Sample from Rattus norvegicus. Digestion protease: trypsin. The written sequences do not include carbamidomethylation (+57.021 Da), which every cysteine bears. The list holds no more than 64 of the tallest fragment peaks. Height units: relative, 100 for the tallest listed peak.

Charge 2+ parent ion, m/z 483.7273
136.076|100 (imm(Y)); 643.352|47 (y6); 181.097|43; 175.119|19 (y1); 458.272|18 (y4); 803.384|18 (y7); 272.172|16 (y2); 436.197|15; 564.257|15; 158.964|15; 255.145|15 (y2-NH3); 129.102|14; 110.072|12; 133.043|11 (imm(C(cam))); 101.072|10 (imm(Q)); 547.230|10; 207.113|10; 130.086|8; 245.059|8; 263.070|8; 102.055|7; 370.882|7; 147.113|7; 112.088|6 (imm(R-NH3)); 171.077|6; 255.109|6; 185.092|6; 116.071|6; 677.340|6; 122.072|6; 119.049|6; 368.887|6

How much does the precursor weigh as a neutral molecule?
The calculation (m/z − 1.00728) × 2 returns 965.440 Da.

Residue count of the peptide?
Residue count: 8.

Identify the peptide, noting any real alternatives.
YCGQSVPR, 99%

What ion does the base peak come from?
That peak, m/z 136.076, is imm(Y): the immonium ion of tyrosine.

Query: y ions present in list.
y1, y2, y4, y6 and y7.